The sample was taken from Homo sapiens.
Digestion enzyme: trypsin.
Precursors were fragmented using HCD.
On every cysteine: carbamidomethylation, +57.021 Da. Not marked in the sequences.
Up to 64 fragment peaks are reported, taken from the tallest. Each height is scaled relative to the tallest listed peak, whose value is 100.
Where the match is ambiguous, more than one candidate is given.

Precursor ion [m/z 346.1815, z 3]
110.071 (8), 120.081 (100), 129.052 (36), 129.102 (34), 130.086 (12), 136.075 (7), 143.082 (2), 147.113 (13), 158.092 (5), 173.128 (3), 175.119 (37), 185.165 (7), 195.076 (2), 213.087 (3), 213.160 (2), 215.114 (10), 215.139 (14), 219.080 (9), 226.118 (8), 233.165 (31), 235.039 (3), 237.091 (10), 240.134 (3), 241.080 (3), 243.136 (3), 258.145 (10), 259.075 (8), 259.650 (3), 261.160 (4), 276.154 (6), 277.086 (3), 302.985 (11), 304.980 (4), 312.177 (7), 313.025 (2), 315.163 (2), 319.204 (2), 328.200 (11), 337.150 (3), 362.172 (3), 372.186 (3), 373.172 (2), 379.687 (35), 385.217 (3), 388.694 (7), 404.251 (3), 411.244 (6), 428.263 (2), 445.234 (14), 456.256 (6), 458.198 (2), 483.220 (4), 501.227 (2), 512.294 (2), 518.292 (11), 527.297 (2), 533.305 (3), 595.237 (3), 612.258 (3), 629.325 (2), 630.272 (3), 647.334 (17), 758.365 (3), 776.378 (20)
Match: FIEENKEK (confident)
PTMs: none | Formula: C46H73N11O16 | Calculated mass: 1035.5237 Da | Bonds covered: 7 of 7 | Protein: Structural maintenance of chromosomes protein 4 (SMC4, Q9NTJ3) | Position in protein: 382-389 | Organism: Homo sapiens | Observed mass: 1035.523 Da
Fragment ions:
110.071 8 n/a
120.081 100 F immonium
129.052 36 n/a
129.102 34 y(1)-H2O
130.086 12 y(1)-NH3
136.075 7 n/a
143.082 2 n/a
147.113 13 y(1)
158.092 5 n/a
173.128 3 n/a
175.119 37 n/a
185.165 7 n/a
195.076 2 n/a
213.087 3 n/a
213.160 2 n/a
215.114 10 n/a
215.139 14 internal-IE-CO
219.080 9 n/a
226.118 8 n/a
233.165 31 a(2)
235.039 3 n/a
237.091 10 n/a
240.134 3 n/a
241.080 3 n/a
243.136 3 internal-IE
258.145 10 y(2)-H2O
259.075 8 n/a
259.650 3 y(4)²⁺
261.160 4 b(2)
276.154 6 y(2)
277.086 3 n/a
302.985 11 n/a
304.980 4 n/a
312.177 7 n/a
313.025 2 n/a
315.163 2 y(5)-H2O²⁺
319.204 2 n/a
328.200 11 n/a
337.150 3 n/a
362.172 3 n/a
372.186 3 b(3)-H2O
373.172 2 n/a
379.687 35 y(6)-H2O²⁺
385.217 3 n/a
388.694 7 y(6)²⁺
404.251 3 y(3)
411.244 6 n/a
428.263 2 n/a
445.234 14 y(7)²⁺
456.256 6 n/a
458.198 2 n/a
483.220 4 n/a
501.227 2 internal-EENK
512.294 2 n/a
518.292 11 y(4)
527.297 2 n/a
533.305 3 n/a
595.237 3 n/a
612.258 3 n/a
629.325 2 y(5)-H2O
630.272 3 n/a
647.334 17 y(5)
758.365 3 y(6)-H2O
776.378 20 y(6)